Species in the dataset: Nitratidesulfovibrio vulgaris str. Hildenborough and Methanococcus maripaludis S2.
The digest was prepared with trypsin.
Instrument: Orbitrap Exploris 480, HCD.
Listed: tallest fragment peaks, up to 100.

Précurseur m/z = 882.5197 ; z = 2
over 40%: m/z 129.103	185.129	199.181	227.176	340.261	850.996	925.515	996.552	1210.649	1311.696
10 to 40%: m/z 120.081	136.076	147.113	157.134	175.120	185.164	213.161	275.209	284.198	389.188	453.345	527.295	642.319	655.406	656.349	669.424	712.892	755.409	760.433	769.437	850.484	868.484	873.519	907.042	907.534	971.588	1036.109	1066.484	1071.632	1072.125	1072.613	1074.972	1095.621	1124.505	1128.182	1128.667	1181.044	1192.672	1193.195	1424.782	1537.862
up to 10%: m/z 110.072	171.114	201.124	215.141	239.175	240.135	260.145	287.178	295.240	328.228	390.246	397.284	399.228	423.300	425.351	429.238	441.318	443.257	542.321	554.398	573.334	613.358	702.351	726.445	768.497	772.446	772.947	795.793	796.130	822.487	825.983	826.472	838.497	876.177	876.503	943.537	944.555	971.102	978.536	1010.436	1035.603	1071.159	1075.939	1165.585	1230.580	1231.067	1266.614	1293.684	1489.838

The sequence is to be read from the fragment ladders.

For precursor m/z 882.5197 and charge 2+: neutral mass 1763.025 Da.

y series, read from the C-terminus, starting from water plus a proton (19.018):
y1 147.113: +128.095 = K
y2 275.209: +128.096 = K
y4 527.295: +252.086 = a gap consistent with D + H
y5 642.319: +115.024 = D
y6 755.409: +113.090 = L/I
y7 868.484: +113.075 = L/I
y8 925.515: +57.031 = G
y9 996.552: +71.037 = A
y10 1095.621: +99.069 = V
y11 1210.649: +115.028 = D
y12 1311.696: +101.047 = T
y13 1424.782: +113.086 = L/I
y14 1537.862: +113.080 = L/I
Last y -> MH+ (whole peptide): 226.17 = maybe L/I + L/I

b ions: N-terminus first, starting mass one proton (1.007):
b2 227.176: +226.169 = maybe L/I + L/I
b3 340.261: +113.085 = L/I
b4 453.345: +113.084 = L/I
b5 554.398: +101.053 = T
b6 669.424: +115.026 = D
b7 768.497: +99.073 = V
b? 1489.838: +721.341 = unidentified residues
The gap from the last b ion to the whole peptide (MH+, less water) is 256.18, which corresponds to maybe K + K

These steps get as far as {226.169}LLTDVAGLLD{252.086}KK, leaving the gaps open. Any L could be I.

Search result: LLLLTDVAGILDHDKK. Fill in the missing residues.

226.169 Da is LL, whose residues add up to 226.168.
252.086 Da is HD, whose residues add up to 252.086.
Calculated mass 1763.019 Da; observed 1763.025 Da.

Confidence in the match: 99%
Ions assigned: 227.18 b2; 1311.70 y12; 340.26 b3; 996.55 y9; 925.52 y8; 129.10 y1-H2O; 1210.65 y11; 199.18 a2; 769.44 y14 2+; 1095.62 y10; 1424.78 y13; 527.30 y4; 284.20 int GIL; 755.41 y6; 712.89 y13 2+; 850.48 y7-H2O; 873.52 precursor-H2O 2+; 275.21 y2; 642.32 y5; 1537.86 y14; 656.35 y12 2+; 453.35 b4; 147.11 y1; 669.42 b6; 868.48 y7; 760.43 y14-H2O 2+; 1293.68 y12-H2O; 1489.84 b14; 110.07 immonium H; 825.98 y15 2+; 978.54 y9-H2O; 425.35 a4; 215.14 int LT; 399.23 int GILD; 171.11 int VA; 768.50 b7; 554.40 b5; 429.24 int LTDV